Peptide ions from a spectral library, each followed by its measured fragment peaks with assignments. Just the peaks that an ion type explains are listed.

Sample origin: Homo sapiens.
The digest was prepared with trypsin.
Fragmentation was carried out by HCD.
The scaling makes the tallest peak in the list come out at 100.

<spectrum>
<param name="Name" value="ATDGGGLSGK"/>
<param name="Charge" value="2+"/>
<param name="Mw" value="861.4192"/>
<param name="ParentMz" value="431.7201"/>
<m_z>129.103 145.098 147.114 155.083 173.057 173.093 186.125 189.088 199.072 204.136 217.083 270.110 273.158 287.101 291.168 387.193 396.201 404.253 422.714 461.275 518.298 575.319 672.335 690.346 773.385 791.396</m_z>
<int>4 40 4 12 2 28 2 5 3 9 7 8 2 5 25 4 5 4 6 11 15 58 10 100 4 10</int>
<label>"y(1)-18" "a(2)" "y(1)" "b(2)-18" "int. DG" "b(2)" "y(2)-18" "int. TD-28" "int. TD-18" "y(2)" "int. TD" "b(3)-18" "y(3)-18" "int. DGGG" "y(3)" "y(9)-18(2+)" "y(9)(2+)" "y(4)" "precursor-18(2+)" "y(5)" "y(6)" "y(7)" "y(8)-18" "y(8)" "y(9)-18" "y(9)"</label>
</spectrum>
Estimated confidence: near certain, 99%